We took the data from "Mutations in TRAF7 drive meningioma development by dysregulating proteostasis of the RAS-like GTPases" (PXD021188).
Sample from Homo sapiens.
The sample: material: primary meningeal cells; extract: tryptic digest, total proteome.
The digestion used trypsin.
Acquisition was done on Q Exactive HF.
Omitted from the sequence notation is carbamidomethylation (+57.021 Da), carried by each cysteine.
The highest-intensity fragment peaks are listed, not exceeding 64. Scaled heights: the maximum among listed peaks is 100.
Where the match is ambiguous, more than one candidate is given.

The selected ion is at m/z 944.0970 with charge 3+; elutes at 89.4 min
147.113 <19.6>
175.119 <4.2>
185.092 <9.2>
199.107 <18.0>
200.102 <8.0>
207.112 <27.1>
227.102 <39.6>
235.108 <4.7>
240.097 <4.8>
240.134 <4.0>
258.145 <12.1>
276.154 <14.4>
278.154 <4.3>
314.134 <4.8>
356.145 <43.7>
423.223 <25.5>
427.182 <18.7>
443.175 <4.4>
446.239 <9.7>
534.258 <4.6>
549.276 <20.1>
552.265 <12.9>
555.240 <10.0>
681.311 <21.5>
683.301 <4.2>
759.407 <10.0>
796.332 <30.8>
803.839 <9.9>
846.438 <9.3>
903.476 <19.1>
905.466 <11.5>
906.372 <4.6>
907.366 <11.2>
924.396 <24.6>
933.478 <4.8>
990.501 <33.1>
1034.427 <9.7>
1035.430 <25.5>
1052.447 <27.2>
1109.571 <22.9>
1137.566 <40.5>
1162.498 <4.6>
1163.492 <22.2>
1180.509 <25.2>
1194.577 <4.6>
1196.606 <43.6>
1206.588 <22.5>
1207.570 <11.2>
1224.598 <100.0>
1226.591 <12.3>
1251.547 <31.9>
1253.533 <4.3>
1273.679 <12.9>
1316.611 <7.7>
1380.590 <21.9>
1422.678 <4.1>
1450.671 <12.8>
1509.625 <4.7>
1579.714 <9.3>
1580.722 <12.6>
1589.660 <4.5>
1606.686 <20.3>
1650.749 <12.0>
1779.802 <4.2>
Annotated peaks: 147.11 (y1); 185.09 (SP internal); 199.11 (PE-CO internal); 200.10 (AQ internal); 207.11 (a2); 227.10 (PE internal); 235.11 (b2); 258.15 (y2-H2O); 276.15 (y2); 314.13 (SPE internal); 356.15 (PEE internal); 423.22 (y3); 427.18 (PEEA internal); 443.18 (SPEE internal); 534.26 (y4-H2O); 549.28 (b5); 552.27 (y4); 555.24 (PEEAQ internal); 681.31 (y5); 683.30 (PEEAQQ internal); 759.41 (b7); 796.33 (y6); 803.84 (y13²⁺); 846.44 (b8); 906.37 (y7-H2O); 907.37 (y7-NH3); 924.40 (y7); 933.48 (b9); 990.50 (b10); 1034.43 (y8-H2O); 1035.43 (y8-NH3); 1052.45 (y8); 1109.57 (a11); 1137.57 (b11); 1162.50 (y9-H2O); 1163.49 (y9-NH3); 1180.51 (y9); 1196.61 (a12); 1206.59 (b12-H2O); 1207.57 (b12-NH3); 1224.60 (b12); 1251.55 (y10); 1380.59 (y11); 1450.67 (b14); 1509.63 (y12); 1579.71 (b15); 1580.72 (b15+i); 1589.66 (y13-NH3); 1606.69 (y13); 1650.75 (b16)
Best candidate: SFGTRPLSSGFSPEEAQQQDEEFEK
Confidence: confident, 99%
PTMs: none | Elemental formula: C122H180N32O46 | Theoretical neutral mass: 2829.2729 Da | Intensity explained: 90% | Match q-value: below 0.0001